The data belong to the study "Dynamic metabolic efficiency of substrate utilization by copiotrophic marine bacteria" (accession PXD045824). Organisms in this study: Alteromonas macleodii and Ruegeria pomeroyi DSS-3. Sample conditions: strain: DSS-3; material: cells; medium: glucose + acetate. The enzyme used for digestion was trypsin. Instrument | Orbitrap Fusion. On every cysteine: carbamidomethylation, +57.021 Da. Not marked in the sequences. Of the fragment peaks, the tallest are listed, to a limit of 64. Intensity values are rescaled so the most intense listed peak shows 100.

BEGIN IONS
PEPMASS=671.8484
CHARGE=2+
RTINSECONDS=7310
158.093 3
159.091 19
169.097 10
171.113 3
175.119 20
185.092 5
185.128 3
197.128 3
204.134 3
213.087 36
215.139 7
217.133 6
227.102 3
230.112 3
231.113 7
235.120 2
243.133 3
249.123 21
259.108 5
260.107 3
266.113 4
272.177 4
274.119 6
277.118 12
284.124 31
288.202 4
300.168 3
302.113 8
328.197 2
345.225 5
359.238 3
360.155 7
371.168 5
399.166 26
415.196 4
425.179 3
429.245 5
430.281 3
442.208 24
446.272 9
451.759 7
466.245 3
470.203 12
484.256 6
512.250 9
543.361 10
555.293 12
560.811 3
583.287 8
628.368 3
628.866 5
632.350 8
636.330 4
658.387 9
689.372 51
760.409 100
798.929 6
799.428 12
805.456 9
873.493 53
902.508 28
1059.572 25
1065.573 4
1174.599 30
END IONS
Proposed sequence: APDWLAGWTGIR
Estimated confidence: 99%
Other candidates: nothing close
Molecular formula: C63H91N17O16; Monoisotopic mass: 1341.6830 Da; Intensity explained: 73%; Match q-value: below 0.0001; Order not fixed by the main ion series: none
Assignments:
158.093: y1-NH3
159.091: W immonium
169.097: b2
171.113: internal GI
175.119: y1
185.092: internal PD-CO
185.128: internal LA
213.087: internal PD
266.113: b3-H2O
272.177: internal WL-CO
274.119: internal DW-CO
284.124: b3
288.202: y2
300.168: internal WL
302.113: internal DW
328.197: y3-NH3
345.225: y3
399.166: internal PDW
415.196: internal DWL
429.245: y4-NH3
442.208: a4
446.272: y4
470.203: b4
512.250: internal PDWL
555.293: a5
583.287: b5
632.350: y5
636.330: y11++
689.372: y6
760.409: y7
873.493: y8
1059.572: y9
1174.599: y10